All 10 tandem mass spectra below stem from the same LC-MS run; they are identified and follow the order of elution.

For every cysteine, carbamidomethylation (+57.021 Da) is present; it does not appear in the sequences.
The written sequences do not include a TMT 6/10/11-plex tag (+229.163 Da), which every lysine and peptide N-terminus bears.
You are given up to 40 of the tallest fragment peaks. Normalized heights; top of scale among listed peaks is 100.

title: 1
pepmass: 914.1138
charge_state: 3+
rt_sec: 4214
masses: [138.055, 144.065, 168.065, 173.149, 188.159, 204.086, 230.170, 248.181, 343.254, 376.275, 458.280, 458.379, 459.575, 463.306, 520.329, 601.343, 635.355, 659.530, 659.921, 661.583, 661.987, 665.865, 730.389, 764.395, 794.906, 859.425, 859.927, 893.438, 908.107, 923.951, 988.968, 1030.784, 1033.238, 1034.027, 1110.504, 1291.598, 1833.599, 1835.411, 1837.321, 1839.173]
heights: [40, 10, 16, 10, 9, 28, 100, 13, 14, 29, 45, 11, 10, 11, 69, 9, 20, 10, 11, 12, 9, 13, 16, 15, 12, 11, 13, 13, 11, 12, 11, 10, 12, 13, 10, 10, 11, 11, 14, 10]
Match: LDQKEEEEEEEEEDGSK selected as M+1
Conf.: 0.99
Next best: -
Explained intensity: 59% | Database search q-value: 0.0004 | Protein match: Activity-dependent neuroprotector homeobox protein (Adnp, Q9Z103) | Species: Mus musculus | Observed mass: 2739.320 Da (M+1 peak)
Annotation:
| m/z | ion |
|---|---|
| 376.275 | y1 |
| 463.306 | y2 |
| 520.329 | y3 |
| 635.355 | y4 |
| 764.395 | y5 |
| 893.438 | y6 |
| 343.254 | b1 |
| 458.280 | b2 |
| 601.343 | b6++ |
| 665.865 | b7++ |
| 730.389 | b8++ |
| 794.906 | b9++ |
| 859.425 | b10++ |
| 923.951 | b11++ |
| 1110.504 | b14++ |
| 908.107 | precursor-NH3+++ |
| 230.170 | cleaved tag |
| 859.927 | b10++ M+1 |

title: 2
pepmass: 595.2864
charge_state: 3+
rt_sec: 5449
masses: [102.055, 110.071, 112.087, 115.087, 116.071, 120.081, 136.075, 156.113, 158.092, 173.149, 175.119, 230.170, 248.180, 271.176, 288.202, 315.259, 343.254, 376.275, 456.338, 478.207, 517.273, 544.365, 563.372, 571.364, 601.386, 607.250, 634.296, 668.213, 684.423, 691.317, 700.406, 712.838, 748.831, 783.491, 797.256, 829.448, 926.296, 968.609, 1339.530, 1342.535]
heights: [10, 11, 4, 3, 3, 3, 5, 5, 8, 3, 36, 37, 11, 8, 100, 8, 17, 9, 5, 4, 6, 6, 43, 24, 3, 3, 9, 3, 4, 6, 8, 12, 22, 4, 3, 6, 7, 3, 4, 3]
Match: LLDEEEATDNDLR + a sodium ion in place of a proton (+21.982 Da) (site open)
Conf.: 0.90
Next best: -
Protein match: Programmed cell death 6-interacting protein (Pdcd6ip, Q9WU78) | Species: Mus musculus | Observed mass: 1782.837 Da
Annotation:
| m/z | ion |
|---|---|
| 175.119 | y1 |
| 288.202 | y2 |
| 517.273 | y4 |
| 478.207 | y8++ |
| 607.250 | y10++ |
| 343.254 | b1 |
| 456.338 | b2 |
| 571.364 | b3 |
| 700.406 | b4 |
| 829.448 | b5 |
| 158.092 | y1-NH3 |
| 271.176 | y2-NH3 |
| 315.259 | a1 |
| 102.055 | immonium E |
| 112.087 | immonium R-NH3 |
| 230.170 | cleaved tag |

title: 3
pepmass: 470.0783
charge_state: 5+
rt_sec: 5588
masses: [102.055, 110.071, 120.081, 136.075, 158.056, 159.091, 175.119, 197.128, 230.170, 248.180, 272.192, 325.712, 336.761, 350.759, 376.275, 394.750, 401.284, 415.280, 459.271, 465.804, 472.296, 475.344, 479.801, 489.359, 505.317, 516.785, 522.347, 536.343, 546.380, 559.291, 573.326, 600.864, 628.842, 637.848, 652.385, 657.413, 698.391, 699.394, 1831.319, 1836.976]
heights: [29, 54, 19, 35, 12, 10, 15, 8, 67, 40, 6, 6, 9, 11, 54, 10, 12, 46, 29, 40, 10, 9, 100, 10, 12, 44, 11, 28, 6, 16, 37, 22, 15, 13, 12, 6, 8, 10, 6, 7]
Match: KLEELELDEQQRK selected as M+1
Conf.: 0.99
Next best: -
Explained intensity: 57% | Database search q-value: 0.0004 | Protein match: Dual specificity mitogen-activated protein kinase kinase 1 (Map2k1, P31938) | Species: Mus musculus | Observed mass: 2345.355 Da (M+1 peak)
Annotation:
| m/z | ion |
|---|---|
| 376.275 | y1 |
| 394.750 | y4++ |
| 459.271 | y5++ |
| 516.785 | y6++ |
| 573.326 | y7++ |
| 637.848 | y8++ |
| 350.759 | b2++ |
| 415.280 | b3++ |
| 479.801 | b4++ |
| 536.343 | b5++ |
| 600.864 | b6++ |
| 657.413 | b7++ |
| 628.842 | y8-H2O++ |
| 102.055 | immonium E |
| 230.170 | cleaved tag |

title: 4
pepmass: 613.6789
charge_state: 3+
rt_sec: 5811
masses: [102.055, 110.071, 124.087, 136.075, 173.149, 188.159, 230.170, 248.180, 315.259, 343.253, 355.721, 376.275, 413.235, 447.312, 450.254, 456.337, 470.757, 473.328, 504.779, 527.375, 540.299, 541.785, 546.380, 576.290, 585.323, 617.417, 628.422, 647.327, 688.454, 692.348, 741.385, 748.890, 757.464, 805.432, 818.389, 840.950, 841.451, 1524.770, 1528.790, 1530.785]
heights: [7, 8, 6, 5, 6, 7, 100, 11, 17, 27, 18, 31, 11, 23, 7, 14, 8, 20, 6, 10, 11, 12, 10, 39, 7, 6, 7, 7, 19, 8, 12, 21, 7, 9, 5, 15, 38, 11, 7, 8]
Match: LLATEQEDAAVAK and a sodium ion in place of a proton (+21.982 Da), position not fixed by the fragments
Conf.: 0.90
Next best: -
Protein match: Ribosome-binding protein 1 (Rrbp1, Q99PL5) | Species: Mus musculus | Observed mass: 1838.015 Da
Annotation:
| m/z | ion |
|---|---|
| 376.275 | y1 |
| 447.312 | y2 |
| 546.380 | y3 |
| 617.417 | y4 |
| 688.454 | y5 |
| 413.235 | y6++ |
| 541.785 | y8++ |
| 692.348 | y11++ |
| 748.890 | y12++ |
| 343.253 | b1 |
| 456.337 | b2 |
| 527.375 | b3 |
| 628.422 | b4 |
| 757.464 | b5 |
| 315.259 | a1 |
| 102.055 | immonium E |
| 230.170 | cleaved tag |

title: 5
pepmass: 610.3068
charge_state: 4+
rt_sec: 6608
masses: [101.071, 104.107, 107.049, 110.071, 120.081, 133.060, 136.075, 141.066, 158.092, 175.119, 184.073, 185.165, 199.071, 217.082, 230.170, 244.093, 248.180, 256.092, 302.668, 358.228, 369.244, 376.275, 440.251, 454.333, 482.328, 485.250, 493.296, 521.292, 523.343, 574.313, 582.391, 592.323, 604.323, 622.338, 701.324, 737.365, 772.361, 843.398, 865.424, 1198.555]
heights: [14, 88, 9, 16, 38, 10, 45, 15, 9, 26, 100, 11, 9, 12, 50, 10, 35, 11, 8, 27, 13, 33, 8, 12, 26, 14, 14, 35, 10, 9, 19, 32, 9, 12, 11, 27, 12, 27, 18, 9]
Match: AGYTDQVVIGM[+15.9949]DVAASEFYR selected as M+1
Conf.: 0.90
Next best: -
Explained intensity: 44% | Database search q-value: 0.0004 | Protein match: Alpha-enolase (Eno1, P17182) | Species: Mus musculus | Observed mass: 2437.198 Da (M+1 peak)
Annotation:
| m/z | ion |
|---|---|
| 175.119 | y1 |
| 485.250 | y3 |
| 701.324 | y5 |
| 772.361 | y6 |
| 843.398 | y7 |
| 358.228 | b2 |
| 521.292 | b3 |
| 622.338 | b4 |
| 737.365 | b5 |
| 865.424 | b6 |
| 158.092 | y1-NH3 |
| 604.323 | b4-H2O |
| 493.296 | a3 |
| 101.071 | immonium Q |
| 120.081 | immonium F |
| 136.075 | immonium Y |
| 230.170 | cleaved tag |

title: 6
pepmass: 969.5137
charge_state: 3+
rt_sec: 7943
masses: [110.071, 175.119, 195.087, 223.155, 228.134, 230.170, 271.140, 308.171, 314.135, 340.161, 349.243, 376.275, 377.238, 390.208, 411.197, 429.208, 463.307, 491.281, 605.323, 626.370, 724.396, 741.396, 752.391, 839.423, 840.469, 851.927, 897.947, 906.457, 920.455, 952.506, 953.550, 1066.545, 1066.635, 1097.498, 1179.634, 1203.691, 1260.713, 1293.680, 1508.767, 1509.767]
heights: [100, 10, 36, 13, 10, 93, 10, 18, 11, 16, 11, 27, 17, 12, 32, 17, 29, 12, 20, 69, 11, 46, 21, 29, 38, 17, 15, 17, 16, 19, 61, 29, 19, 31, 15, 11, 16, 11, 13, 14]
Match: FNNFSLNLNTNHGHILVDYSK selected as M+1
Conf.: 0.99
Next best: -
Explained intensity: 83% | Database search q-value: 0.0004 | Observed mass: 2905.519 Da (M+1 peak)
Annotation:
| m/z | ion |
|---|---|
| 376.275 | y1 |
| 463.307 | y2 |
| 626.370 | y3 |
| 741.396 | y4 |
| 840.469 | y5 |
| 953.550 | y6 |
| 1066.635 | y7 |
| 1203.691 | y8 |
| 1260.713 | y9 |
| 377.238 | b1 |
| 491.281 | b2 |
| 605.323 | b3 |
| 752.391 | b4 |
| 839.423 | b5 |
| 952.506 | b6 |
| 1066.545 | b7 |
| 1179.634 | b8 |
| 1293.680 | b9 |
| 1508.767 | b11 |
| 851.927 | b13++ |
| 920.455 | b14++ |
| 223.155 | y2-H2O++ |
| 349.243 | a1 |
| 724.396 | a4 |
| 195.087 | HG internal |
| 228.134 | LN internal |
| 308.171 | GHI internal |
| 110.071 | immonium H |
| 230.170 | cleaved tag |
| 1509.767 | b11 M+1 |

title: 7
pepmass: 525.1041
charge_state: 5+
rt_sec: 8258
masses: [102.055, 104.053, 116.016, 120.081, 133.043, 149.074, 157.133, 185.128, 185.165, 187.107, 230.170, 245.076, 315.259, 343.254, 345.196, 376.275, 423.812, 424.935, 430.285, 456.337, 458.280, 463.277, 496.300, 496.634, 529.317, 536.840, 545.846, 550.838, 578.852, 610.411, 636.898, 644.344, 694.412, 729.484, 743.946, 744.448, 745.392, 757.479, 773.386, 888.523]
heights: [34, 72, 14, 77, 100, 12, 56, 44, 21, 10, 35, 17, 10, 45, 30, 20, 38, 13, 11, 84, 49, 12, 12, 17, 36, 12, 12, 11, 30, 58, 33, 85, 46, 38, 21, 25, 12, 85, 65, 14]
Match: DLADELALVDVM[+15.9949]EDKLK selected as M+1
Conf.: 0.90
Next best: -
Explained intensity: 36% | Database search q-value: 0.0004 | Protein match: L-lactate dehydrogenase A chain (Ldha, P06151) | Species: Mus musculus | Observed mass: 2620.484 Da (M+1 peak)
Annotation:
| m/z | ion |
|---|---|
| 376.275 | y1 |
| 423.812 | y3++ |
| 545.846 | y5++ |
| 345.196 | b1 |
| 458.280 | b2 |
| 529.317 | b3 |
| 644.344 | b4 |
| 773.386 | b5 |
| 536.840 | y5-H2O++ |
| 430.285 | a2 |
| 745.392 | a5 |
| 102.055 | immonium E |
| 104.053 | immonium M |
| 230.170 | cleaved tag |

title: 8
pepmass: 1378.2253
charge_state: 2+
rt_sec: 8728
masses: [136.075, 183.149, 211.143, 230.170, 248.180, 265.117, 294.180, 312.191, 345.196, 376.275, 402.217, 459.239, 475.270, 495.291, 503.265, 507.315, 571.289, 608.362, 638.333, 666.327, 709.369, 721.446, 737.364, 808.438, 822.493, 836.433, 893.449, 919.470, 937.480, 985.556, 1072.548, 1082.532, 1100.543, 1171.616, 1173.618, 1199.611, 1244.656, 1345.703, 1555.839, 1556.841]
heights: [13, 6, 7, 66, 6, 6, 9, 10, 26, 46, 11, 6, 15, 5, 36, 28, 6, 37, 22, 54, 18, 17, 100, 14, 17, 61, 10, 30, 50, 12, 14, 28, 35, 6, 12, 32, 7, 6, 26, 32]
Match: DGTYAVTYVPLTAGMYTLTMK selected as M+1
Conf.: 0.99
Next best: -
Explained intensity: 97% | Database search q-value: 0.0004 | Protein match: Filamin-B (Flnb, Q80X90) | Species: Mus musculus | Observed mass: 2754.436 Da (M+1 peak)
Annotation:
| m/z | ion |
|---|---|
| 376.275 | y1 |
| 507.315 | y2 |
| 608.362 | y3 |
| 721.446 | y4 |
| 822.493 | y5 |
| 985.556 | y6 |
| 1173.618 | y8 |
| 1244.656 | y9 |
| 1345.703 | y10 |
| 1555.839 | y12 |
| 345.196 | b1 |
| 402.217 | b2 |
| 503.265 | b3 |
| 666.327 | b4 |
| 737.364 | b5 |
| 836.433 | b6 |
| 937.480 | b7 |
| 1100.543 | b8 |
| 1199.611 | b9 |
| 919.470 | b7-H2O |
| 1082.532 | b8-H2O |
| 475.270 | a3 |
| 638.333 | a4 |
| 709.369 | a5 |
| 808.438 | a6 |
| 1072.548 | a8 |
| 1171.616 | a9 |
| 183.149 | PL-CO internal |
| 211.143 | PL internal |
| 265.117 | TY internal |
| 294.180 | PLT-H2O internal |
| 312.191 | PLT internal |
| 571.289 | PLTAGM internal |
| 136.075 | immonium Y |
| 230.170 | cleaved tag |
| 1556.841 | y12 M+1 |

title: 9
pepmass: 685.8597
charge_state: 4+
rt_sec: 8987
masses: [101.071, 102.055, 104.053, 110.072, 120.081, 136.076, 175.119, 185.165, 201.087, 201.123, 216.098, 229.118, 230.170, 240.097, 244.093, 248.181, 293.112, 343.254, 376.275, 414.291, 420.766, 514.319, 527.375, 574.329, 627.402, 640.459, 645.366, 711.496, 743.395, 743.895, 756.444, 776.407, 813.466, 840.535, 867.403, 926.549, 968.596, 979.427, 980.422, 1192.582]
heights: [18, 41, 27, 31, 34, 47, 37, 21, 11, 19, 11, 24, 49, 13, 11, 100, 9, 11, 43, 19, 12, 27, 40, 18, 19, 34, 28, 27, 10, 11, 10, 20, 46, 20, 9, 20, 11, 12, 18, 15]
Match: LAILAEQYEQSINEMMASQALR selected as M+2
Conf.: 0.98
Next best: -
Explained intensity: 45% | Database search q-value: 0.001 | Protein match: Serine/threonine-protein kinase TAO3 (Taok3, Q8BYC6) | Species: Mus musculus | Observed mass: 2739.410 Da (M+2 peak)
Annotation:
| m/z | ion |
|---|---|
| 175.119 | y1 |
| 574.329 | y5 |
| 645.366 | y6 |
| 776.407 | y7 |
| 343.254 | b1 |
| 414.291 | b2 |
| 527.375 | b3 |
| 640.459 | b4 |
| 711.496 | b5 |
| 840.535 | b6 |
| 968.596 | b7 |
| 101.071 | immonium Q |
| 102.055 | immonium E |
| 104.053 | immonium M |
| 136.076 | immonium Y |
| 230.170 | cleaved tag |

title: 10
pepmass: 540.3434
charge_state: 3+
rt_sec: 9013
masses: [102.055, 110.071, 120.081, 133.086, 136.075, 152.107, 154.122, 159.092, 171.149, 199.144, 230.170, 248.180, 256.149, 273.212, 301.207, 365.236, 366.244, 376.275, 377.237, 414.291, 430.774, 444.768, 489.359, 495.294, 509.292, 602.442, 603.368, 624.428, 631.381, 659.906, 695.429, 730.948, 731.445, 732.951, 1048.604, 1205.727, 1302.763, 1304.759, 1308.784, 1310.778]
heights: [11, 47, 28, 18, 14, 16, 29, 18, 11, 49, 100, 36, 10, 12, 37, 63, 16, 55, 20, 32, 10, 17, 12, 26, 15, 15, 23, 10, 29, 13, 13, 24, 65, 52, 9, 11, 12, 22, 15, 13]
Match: ALPILEELLK, carrying a sodium ion in place of a proton (+21.982 Da) at an undetermined site
Conf.: 0.90
Next best: -
Protein match: Protein O-mannosyl-transferase TMTC3 (Tmtc3, Q8BRH0) | Species: Mus musculus | Observed mass: 1618.008 Da
Annotation:
| m/z | ion |
|---|---|
| 376.275 | y1 |
| 489.359 | y2 |
| 602.442 | y3 |
| 366.244 | y4++ |
| 1205.727 | y8 |
| 603.368 | y8++ |
| 659.906 | y9++ |
| 301.207 | b1 |
| 414.291 | b2 |
| 624.428 | b4 |
| 273.212 | a1 |
| 102.055 | immonium E |
| 230.170 | cleaved tag |

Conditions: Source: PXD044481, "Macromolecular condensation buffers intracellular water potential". This sample is of Mus musculus origin. The sample: material: primary lung fibroblasts; tmt channels: control, hypoosmotic, hyperosmotic, low temperature, high temperature (duplicates) mixed in one run. Proteins were subjected to digestion with trypsin. The spectra come from Q Exactive, and fragmentation was by HCD.